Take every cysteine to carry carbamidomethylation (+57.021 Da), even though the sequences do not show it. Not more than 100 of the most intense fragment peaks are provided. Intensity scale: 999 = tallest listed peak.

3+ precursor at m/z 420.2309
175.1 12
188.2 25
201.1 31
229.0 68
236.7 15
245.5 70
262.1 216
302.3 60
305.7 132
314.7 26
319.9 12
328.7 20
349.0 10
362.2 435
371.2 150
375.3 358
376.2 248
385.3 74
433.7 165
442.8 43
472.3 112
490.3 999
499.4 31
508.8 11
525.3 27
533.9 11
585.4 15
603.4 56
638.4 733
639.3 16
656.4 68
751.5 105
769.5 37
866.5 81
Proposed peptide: [+27.9949]-TIQERLDSLR
How sure: highly likely
Alternatives: EVQVSILNNSR, less likely
Another sequence also explains some of the peaks.
Mods: formylation on the N-terminus | Molecular formula: C52H91N17O19 | Monoisotopic mass: 1257.6677 Da | Precursor error: +2.5 ppm | Cleavages seen: 4 of 9 | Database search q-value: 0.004 | Residues the ladder does not order: T1-Q3, E4-R5, S8-R10
Annotated peaks under the best match:
* 490.3 = y4
* 638.4 = b5-H2O
* 375.3 = y3
* 433.7 = b7-H2O 2+
* 371.2 = b3
* 472.3 = y4-H2O or a4
* 751.5 = b6-H2O
* 866.5 = b7-H2O
* 385.3 = b6 2+
* 656.4 = b5
* 302.3 = y5 2+
* 603.4 = y5
* 442.8 = b7 2+
* 769.5 = b6
* 188.2 = y3 2+

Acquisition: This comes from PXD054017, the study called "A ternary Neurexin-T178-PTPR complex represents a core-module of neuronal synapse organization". Species listed for the study: Mus musculus and Rattus norvegicus. Experimental condition: material: brain membrane fraction; treatment: affinity purification with anti-NLGN2; method: Orbitrap Elite, CID top10. Enzyme: trypsin. Fragment masses are of low resolution, good to about 0.5 m/z.